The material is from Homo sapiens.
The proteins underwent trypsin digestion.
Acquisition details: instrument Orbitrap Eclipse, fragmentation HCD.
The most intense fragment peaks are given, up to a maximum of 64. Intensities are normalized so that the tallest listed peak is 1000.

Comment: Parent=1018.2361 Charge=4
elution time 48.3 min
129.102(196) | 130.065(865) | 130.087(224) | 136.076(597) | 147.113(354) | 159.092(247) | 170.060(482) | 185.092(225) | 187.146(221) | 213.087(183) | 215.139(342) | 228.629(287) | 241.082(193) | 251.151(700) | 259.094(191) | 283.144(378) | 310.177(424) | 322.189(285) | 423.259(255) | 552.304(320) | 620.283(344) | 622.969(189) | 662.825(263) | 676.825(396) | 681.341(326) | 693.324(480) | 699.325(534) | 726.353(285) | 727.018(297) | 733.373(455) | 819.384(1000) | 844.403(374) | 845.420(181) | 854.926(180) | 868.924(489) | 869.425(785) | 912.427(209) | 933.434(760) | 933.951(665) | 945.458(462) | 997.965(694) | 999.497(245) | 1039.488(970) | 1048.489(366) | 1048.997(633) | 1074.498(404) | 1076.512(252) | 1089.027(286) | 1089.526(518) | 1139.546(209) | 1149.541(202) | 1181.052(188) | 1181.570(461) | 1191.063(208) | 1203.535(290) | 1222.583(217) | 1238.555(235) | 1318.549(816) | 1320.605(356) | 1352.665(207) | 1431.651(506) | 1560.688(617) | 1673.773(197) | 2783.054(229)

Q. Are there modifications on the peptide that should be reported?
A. Yes: oxidation on M10.

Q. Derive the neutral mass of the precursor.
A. The m/z less the proton mass (1.00728), all multiplied by 4, is 4068.915 Da.

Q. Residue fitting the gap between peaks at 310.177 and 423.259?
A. It works out to 113.082, which fits leucine or isoleucine (L/I) (residue mass 113.084).

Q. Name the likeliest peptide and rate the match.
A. LHAYDQHLNM(ox)ILGDVEETVTTIEIDEETYEEIYK
Estimated probability: 0.99

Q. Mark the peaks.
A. 129.10 [y1-H2O] | 130.09 [y1-NH3] | 136.08 [Imm-Y] | 147.11 [y1] | 187.15 [internal TI-CO] | 215.14 [internal TI] | 241.08 [internal EE-H2O] | 251.15 [b2] | 259.09 [internal EE] | 310.18 [y2] | 322.19 [b3] | 423.26 [y3] | 552.30 [y4] | 620.28 [b10 2+] | 676.83 [b11 2+] | 681.34 [y5] | 699.33 [b18 3+] | 733.37 [b12 2+] | 819.38 [b14 2+] | 844.40 [y6] | 868.92 [b15 2+] | 869.43 [b15 2+ M+1] | 933.43 [b16 2+] | 945.46 [y7] | 997.97 [b17 2+] | 999.50 [b26 3+] | 1039.49 [b18-H2O 2+] | 1048.49 [b18 2+] | 1049.00 [b18 2+ M+1] | 1074.50 [y8] | 1089.03 [b19-H2O 2+] | 1089.53 [b19-NH3 2+] | 1139.55 [b20-H2O 2+] | 1203.54 [y9] | 1318.55 [y10] | 1352.67 [b11] | 1431.65 [y11] | 1560.69 [y12] | 1673.77 [y13]

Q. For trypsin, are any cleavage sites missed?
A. None present.

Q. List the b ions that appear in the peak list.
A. b2, b3, b10, b11, b12, b14, b15, b16, b17, b18 and b26.

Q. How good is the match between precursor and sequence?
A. m/z (calc) = 1018.2332; error = +2.8 ppm.